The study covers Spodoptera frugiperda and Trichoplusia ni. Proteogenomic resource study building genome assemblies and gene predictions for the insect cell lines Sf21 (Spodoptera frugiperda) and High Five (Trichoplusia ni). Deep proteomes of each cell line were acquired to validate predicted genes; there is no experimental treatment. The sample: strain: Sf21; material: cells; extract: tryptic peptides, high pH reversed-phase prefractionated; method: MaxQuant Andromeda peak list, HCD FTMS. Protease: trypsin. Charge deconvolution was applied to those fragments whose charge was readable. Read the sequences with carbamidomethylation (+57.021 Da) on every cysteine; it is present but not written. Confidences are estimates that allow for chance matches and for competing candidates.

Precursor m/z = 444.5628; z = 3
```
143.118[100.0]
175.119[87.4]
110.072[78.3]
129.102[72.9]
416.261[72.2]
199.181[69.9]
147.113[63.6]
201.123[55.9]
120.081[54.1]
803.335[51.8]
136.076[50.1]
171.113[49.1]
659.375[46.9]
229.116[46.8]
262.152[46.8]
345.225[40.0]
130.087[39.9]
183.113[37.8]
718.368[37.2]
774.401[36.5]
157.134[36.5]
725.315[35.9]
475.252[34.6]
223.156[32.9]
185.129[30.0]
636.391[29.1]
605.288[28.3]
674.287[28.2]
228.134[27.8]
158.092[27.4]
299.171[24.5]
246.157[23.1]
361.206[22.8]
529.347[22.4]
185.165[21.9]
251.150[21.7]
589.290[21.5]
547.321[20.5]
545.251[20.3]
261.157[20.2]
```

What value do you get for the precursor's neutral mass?
Applying (m/z − 1.00728) × 3 yields 1330.667 Da.

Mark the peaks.
- 175.119: y1
- 246.157: y2
- 345.225: y3
- 416.261: y4
- 529.347: y5
- 545.251: b4
- 674.287: b5
- 803.335: b6
- 158.092: y1-NH3

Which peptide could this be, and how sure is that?
CRVEEELAVAR - 99%

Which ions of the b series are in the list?
b4, b5 and b6.